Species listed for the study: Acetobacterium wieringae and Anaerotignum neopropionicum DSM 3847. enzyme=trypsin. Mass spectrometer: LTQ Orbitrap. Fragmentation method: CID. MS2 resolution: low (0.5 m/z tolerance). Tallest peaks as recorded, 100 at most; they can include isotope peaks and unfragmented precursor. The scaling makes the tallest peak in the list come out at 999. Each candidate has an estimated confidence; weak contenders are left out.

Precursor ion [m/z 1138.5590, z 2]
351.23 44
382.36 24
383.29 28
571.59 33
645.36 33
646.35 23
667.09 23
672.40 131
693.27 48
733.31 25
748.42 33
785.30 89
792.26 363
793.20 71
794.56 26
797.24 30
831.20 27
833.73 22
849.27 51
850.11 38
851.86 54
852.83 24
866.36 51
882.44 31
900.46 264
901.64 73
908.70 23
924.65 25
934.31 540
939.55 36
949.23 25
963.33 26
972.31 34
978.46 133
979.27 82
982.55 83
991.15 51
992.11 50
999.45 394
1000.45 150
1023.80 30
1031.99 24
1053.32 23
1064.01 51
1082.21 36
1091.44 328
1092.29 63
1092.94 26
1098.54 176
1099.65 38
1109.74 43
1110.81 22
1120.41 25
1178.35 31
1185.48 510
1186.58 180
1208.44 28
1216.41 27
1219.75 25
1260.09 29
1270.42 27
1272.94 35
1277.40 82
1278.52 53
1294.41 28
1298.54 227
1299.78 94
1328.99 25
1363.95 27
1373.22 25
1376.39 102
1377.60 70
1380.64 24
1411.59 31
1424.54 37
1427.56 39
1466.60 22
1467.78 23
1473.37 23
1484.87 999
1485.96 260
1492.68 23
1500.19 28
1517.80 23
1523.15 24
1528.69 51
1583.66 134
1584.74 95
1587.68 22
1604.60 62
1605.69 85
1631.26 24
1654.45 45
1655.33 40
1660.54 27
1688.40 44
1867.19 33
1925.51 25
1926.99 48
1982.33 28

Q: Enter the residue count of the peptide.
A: Length: 21 residues.

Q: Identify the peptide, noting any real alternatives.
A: {"FFDPDAVGEISVVDITGYFGK": 0.99}

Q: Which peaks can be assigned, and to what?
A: 351.23: y3 +FGK; 672.40: y6 +TGY; 785.30: y7 +I; 900.46: y8 +D; 999.45: y9 +V; 1098.54: y10 +V; 1185.48: y11 +S; 1298.54: y12 +I; 1427.56: y13 +E; 1484.87: y14 +G; 1583.66: y15 +V; 934.31: y18^2 +PDA; 693.27: b6; 792.26: b7 +V; 849.27: b8 +G; 978.46: b9 +E; 1091.44: b10 +I; 1178.35: b11 +S; 1277.40: b12 +V; 1376.39: b13 +V; 1604.60: b15 +DI; 882.44: y8-H2O; 1466.60: y14-H2O; 831.20: b8-H2O; 982.55: y19-H2O^2 or y9-NH3; 793.20: b7 iso1; 901.64: y8 iso1; 979.27: b9 iso1; 1000.45: y9 iso1; 1092.29: b10 iso1; 1099.65: y10 iso1; 1186.58: y11 iso1; 1278.52: b12 iso1; 1485.96: y14 iso1; 1584.74: y15 iso1

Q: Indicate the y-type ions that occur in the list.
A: y3, y6, y7, y8, y9, y10, y11, y12, y13, y14, y15 and y18.